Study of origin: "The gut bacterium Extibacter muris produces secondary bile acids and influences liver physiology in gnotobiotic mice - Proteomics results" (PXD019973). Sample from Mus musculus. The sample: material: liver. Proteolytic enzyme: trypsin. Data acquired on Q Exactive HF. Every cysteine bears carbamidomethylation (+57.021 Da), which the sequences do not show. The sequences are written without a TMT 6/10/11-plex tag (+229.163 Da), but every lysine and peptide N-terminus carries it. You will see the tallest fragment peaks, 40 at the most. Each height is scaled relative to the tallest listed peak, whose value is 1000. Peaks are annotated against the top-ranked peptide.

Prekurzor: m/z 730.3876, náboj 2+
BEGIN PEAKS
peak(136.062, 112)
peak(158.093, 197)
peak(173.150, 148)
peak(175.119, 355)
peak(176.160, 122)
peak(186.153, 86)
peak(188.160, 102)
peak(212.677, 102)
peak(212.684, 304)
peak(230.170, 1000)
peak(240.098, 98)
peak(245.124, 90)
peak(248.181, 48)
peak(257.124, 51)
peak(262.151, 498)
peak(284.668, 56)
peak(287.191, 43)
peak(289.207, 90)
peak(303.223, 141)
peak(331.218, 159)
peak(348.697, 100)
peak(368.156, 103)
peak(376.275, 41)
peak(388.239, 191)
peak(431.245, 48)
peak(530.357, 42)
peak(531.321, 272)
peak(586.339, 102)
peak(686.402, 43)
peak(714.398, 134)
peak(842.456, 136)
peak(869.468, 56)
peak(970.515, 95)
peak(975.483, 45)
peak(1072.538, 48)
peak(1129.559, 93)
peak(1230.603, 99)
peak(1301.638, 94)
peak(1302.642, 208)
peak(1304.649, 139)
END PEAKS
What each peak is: y1-NH3 = 158.093 | y1 = 175.119 | intact tag = 230.170 | y2-NH3 = 245.124 | y2 = 262.151 | a1 = 303.223 | b1 = 331.218 | b2 = 388.239 | b4 = 586.339 | a5 = 686.402 | b5 = 714.398 | b6 = 842.456 | b7 = 970.515 | y8 = 975.483 | y9 = 1072.538 | y10 = 1129.559
Peptide matches:
* TGPTQQQVESR | 0.99
Molecular formula: C57[13C]4H103N18[15N]O22 | Calculated mass: 1458.7630 Da | Cleavages seen: 9 of 10 | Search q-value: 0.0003 | Source protein: MAPK regulated corepressor interacting protein 2 (Mcrip2, Q9CQB2) | Protein positions: 17-27